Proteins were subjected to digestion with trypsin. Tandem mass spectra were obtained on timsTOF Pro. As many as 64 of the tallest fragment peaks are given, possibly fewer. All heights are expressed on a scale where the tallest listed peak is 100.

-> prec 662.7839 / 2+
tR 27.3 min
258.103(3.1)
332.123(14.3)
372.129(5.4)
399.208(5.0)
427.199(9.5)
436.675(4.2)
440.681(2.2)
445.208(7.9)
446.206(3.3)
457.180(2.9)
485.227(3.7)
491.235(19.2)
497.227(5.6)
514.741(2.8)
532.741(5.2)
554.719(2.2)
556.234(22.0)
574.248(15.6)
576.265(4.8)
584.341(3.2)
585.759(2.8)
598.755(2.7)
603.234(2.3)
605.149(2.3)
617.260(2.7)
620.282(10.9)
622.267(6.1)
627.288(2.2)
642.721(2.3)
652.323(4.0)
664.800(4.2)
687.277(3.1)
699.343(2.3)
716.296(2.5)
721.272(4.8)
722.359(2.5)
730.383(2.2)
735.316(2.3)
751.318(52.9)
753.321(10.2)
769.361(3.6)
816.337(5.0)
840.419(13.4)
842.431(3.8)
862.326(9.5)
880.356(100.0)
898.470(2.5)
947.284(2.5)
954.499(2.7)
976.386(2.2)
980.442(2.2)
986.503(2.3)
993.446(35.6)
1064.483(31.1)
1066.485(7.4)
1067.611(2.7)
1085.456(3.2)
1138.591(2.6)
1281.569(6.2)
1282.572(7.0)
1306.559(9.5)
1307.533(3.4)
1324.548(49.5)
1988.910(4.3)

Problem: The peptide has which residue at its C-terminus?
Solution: Arginine, symbol R.

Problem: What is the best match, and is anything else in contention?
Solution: EMALEMEMQGR [near certain, 99%]

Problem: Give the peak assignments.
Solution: 332.123 is b3, 427.199 is b4-H2O, 440.681 is y7++, 445.208 is b4, 491.235 is y4, 497.227 is y8++, 532.741 is y9++, 556.234 is b5-H2O, 574.248 is b5, 620.282 is y5, 687.277 is b6-H2O, 751.318 is y6, 880.356 is y7, 993.446 is y8, 1064.483 is y9

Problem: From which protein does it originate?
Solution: Glutamyl-tRNA synthetase (PDIGIT_LOCUS5641, A0A9W4XL78), residues 253 to 263.

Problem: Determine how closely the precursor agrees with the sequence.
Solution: Calculated m/z 662.7883 implies an error of -6.7 ppm.

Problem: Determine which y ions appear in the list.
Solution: y4, y5, y6, y7, y8 and y9.